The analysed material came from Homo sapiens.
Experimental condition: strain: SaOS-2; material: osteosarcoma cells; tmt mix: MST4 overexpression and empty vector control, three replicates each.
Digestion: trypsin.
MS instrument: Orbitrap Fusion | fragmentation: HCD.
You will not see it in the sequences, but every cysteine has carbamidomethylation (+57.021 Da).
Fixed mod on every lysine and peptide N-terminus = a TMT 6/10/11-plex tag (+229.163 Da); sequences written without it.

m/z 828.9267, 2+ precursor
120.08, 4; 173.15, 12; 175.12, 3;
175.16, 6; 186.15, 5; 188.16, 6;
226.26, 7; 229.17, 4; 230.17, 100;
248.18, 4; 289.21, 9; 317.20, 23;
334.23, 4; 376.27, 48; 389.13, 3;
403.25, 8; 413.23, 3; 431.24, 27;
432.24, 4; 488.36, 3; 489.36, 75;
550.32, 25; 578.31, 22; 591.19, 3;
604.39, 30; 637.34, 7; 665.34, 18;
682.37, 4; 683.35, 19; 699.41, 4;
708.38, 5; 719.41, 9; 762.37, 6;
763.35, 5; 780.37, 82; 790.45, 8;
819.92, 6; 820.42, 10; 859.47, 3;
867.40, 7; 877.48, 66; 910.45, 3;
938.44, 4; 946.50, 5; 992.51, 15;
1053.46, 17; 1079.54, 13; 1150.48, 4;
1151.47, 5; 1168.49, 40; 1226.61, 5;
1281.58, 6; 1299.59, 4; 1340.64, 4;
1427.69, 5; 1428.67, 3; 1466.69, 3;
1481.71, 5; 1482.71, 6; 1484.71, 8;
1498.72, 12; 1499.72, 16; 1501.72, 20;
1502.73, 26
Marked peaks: 376.27 y1, 489.36 y2, 604.39 y3, 719.41 y4, 790.45 y5, 877.48 y6, 992.51 y7, 1079.54 y8, 1226.61 y9, 1340.64 y10, 317.20 b1, 431.24 b2, 578.31 b3, 665.34 b4, 780.37 b5, 867.40 b6, 938.44 b7, 1053.46 b8, 1168.49 b9, 1281.58 b10, 859.47 y6-H2O, 413.23 b2-H2O, 762.37 b5-H2O, 763.35 b5-NH3, 1150.48 b9-H2O, 1151.47 b9-NH3, 289.21 a1, 403.25 a2, 550.32 a3, 637.34 a4, 910.45 a7, 819.92 p-H2O²⁺, 820.42 p-NH3²⁺, 389.13 int. N[Deamidated]SAD, 120.08 immonium F, 230.17 tag ion
Putative peptide: SNFSN[Deamidated]SADDIK (prob. 0.99)
Modified residues: deamidation on N5
Elemental formula: C65[13C]8H115N15[15N]2O26
Calculated monoisotopic mass: 1655.8408 Da
Cleavages seen: 10 of 10
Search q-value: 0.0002
From protein: Chromobox protein homolog 5 (CBX5, P45973)
Residues: 92-102
Protein's organism: Homo sapiens
Observed mass: 1655.839 Da
Order not shown by the fragments: none